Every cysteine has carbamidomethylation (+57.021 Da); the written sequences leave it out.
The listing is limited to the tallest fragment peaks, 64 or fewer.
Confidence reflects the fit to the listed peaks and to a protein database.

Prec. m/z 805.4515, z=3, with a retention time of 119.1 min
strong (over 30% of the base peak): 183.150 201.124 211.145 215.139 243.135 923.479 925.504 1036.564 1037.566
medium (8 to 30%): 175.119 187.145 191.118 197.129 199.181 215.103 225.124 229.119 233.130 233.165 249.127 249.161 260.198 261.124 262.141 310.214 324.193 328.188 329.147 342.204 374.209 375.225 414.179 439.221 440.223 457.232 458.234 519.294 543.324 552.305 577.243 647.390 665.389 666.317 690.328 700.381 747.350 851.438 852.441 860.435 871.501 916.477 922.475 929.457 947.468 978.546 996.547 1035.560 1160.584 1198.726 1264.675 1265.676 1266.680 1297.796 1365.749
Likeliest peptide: KYNLKPLVEIVATGTGGVDPLVM
ID confidence: probable, 90%
Elemental formula: C110H184N26O32S
Calculated monoisotopic mass: 2413.3291 Da
Precursor mass error: +1.5 ppm
Share of listed intensity explained: 8%
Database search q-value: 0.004
Protein match: Acetyl-CoA C-acetyltransferase (atoB, D5RE94)
Species: Fusobacterium nucleatum
Termini: one end was not made by the enzyme
Annotation:
249.127	y2
519.294	b4
543.324	b9^2+
647.390	b5
871.501	b17^2+
978.546	b19^2+
1198.726	b10
1297.796	b11

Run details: The sample analysed here came from Fusobacterium nucleatum subsp. nucleatum ATCC 23726. The enzyme used for digestion was trypsin. MS instrument: Orbitrap Fusion | fragmentation: HCD.